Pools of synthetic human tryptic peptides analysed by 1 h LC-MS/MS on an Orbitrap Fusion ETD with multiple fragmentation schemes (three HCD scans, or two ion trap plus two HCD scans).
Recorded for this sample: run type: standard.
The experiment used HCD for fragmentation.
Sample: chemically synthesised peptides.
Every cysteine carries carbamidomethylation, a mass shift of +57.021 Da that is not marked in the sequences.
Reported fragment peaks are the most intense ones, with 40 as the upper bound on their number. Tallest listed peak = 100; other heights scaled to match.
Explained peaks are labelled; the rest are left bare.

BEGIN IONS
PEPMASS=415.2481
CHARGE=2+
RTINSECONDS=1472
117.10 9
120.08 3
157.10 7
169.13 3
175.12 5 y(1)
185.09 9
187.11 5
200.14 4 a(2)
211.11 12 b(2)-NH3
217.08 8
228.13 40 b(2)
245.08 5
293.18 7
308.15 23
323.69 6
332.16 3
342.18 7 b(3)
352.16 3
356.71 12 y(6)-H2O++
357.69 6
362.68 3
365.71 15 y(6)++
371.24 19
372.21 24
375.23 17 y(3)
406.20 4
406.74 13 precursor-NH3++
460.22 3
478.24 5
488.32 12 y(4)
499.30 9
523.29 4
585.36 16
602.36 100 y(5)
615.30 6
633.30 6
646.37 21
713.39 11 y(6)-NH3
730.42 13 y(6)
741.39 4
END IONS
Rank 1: VQNISLR
Probability correct: 0.98
Calculated monoisotopic mass: 828.4818 Da
Share of listed intensity explained: 54%
Bond coverage: 5 of 6
Neutral mass: 828.482 Da